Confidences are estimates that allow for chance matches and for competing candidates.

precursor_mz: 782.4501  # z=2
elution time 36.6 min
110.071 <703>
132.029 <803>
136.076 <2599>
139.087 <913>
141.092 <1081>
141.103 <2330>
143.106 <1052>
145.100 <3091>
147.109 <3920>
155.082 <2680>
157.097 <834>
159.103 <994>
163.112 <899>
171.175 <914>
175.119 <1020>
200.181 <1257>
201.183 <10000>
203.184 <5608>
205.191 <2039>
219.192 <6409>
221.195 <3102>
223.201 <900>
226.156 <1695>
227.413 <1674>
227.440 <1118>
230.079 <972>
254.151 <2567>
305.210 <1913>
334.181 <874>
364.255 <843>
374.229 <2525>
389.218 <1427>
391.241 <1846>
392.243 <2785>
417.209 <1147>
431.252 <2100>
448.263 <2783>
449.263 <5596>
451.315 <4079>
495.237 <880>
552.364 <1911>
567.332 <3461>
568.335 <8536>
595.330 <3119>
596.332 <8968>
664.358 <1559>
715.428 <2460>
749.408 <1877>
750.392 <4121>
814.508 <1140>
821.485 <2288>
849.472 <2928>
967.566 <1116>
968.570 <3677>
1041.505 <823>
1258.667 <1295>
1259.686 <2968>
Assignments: 136.076 (imm. Y), 254.151 (int(PGV)), 305.210 (tag ion), 392.243 (b1), 417.209 (int(PGVY)), 431.252 (b2-18), 449.263 (b2), 451.315 (y1), 552.364 (y2), 568.335 (a3), 596.332 (b3), 715.428 (y3), 849.472 (b6), 968.570 (y6)
Proposed peptides:
1) (+304.21)-SGFPGVYTK(+304.21) (confidence 99%)
PTMs: an iTRAQ 8-plex tag on the N-terminus and an iTRAQ 8-plex tag on K9
Elemental formula: C59[13C]14H114N16[15N]2O19
Calculated mass: 1562.8918 Da
Precursor error: -3.9 ppm
Observed mass: 1562.886 Da

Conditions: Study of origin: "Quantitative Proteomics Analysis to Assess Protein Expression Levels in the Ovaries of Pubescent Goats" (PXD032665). Taxon: Capra hircus. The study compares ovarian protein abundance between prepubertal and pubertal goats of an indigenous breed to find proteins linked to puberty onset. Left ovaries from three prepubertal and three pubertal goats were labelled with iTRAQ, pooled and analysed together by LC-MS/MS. Proteolytic enzyme: trypsin. Spectra were acquired on Q Exactive HF.